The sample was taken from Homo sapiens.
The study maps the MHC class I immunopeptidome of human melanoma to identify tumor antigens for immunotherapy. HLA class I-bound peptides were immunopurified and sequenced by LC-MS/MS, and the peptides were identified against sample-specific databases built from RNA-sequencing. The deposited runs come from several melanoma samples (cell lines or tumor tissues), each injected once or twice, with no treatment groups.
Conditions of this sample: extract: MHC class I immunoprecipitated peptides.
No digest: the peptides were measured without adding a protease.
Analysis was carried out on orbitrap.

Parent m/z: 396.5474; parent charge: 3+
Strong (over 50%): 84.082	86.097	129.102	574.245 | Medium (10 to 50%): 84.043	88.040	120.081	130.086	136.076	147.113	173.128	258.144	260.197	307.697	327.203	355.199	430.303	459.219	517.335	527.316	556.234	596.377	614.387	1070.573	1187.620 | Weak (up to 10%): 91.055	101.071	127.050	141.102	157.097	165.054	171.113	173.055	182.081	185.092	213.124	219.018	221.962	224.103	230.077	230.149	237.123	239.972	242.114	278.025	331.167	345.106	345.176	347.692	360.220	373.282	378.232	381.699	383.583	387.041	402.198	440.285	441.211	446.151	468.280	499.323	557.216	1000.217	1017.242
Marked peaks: 84.08: Imm-K-NH3; 86.10: Imm-L/I; 88.04: Imm-D; 129.10: y1-H2O; 130.09: y1-NH3; 147.11: y1; 157.10: int PS-CO; 171.11: int GL; 173.06: int DG; 185.09: int PS; 213.12: b2-NH3; 224.10: int PSG-H2O; 230.08: int DGG; 230.15: b2; 242.11: int PSG; 258.14: int SGL; 260.20: y2; 307.70: y6++; 345.11: int DGGD; 345.18: b3; 355.20: int PSGL; 373.28: y3; 402.20: b4; 430.30: y4; 441.21: b5-H2O; 459.22: b5; 468.28: int PSGLL; 499.32: y5-H2O; 517.34: y5; 556.23: b6-H2O; 557.22: b6-NH3; 574.25: b6; 596.38: y6-H2O; 614.39: y6; 1187.62: precursor
Ranking: {"KTDGGDPSGLLK": 0.99}
Molecular formula: C50H86N14O19 | Monoisotopic mass: 1186.6194 Da | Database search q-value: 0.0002 | From protein: 5-aminolevulinate synthase, non-specific, mitochondrial (ALAS1, P13196) | Precursor neutral mass: 1186.620 Da